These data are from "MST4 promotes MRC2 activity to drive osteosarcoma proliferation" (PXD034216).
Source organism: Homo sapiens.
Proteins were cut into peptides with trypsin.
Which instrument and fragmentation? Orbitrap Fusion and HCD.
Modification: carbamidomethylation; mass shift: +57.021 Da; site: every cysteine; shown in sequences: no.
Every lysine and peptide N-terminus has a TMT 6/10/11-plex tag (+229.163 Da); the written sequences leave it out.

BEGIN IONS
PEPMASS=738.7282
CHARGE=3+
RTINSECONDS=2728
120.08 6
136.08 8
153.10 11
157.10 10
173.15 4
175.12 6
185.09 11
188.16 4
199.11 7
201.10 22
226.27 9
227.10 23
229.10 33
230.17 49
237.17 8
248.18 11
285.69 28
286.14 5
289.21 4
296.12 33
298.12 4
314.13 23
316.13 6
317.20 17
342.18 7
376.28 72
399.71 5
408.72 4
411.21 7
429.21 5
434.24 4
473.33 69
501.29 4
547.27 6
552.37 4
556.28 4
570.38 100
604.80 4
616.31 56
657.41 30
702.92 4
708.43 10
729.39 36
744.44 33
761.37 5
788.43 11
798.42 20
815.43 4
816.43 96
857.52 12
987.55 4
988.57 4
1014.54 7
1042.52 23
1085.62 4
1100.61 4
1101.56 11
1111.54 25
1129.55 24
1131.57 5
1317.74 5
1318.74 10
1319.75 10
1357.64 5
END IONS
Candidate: SPSDLSPESPMLSSPPK [high, 99%]
Formula: C91[13C]8H162N20[15N]2O32S | Theoretical neutral mass: 2213.1655 Da | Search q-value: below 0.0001 | From protein: Stathmin-3 (STMN3, Q9NZ72) | Location: 60-76 | Neutral mass: 2213.163 Da | Order not fixed by the main ion series: P2-S3, P7-E8
Marked peaks:
376.28	y1
473.33	y2
237.17	y2²⁺
570.38	y3
285.69	y3²⁺
657.41	y4
744.44	y5
857.52	y6
988.57	y7
1085.62	y8
317.20	b1
501.29	b3
616.31	b4
729.39	b5
816.43	b6
1042.52	b8
1129.55	b9
1357.64	b11
798.42	b6-H2O
1111.54	b9-H2O
289.21	a1
788.43	a6
1101.56	a9
157.10	internal PS-CO
185.09	internal PS
199.11	internal PE-CO
201.10	internal PM-CO
227.10	internal PE
229.10	internal PM
296.12	internal SPE-H2O
298.12	internal SPM-H2O
314.13	internal SPE
316.13	internal SPM
342.18	internal PML
429.21	internal SPML
230.17	tag ion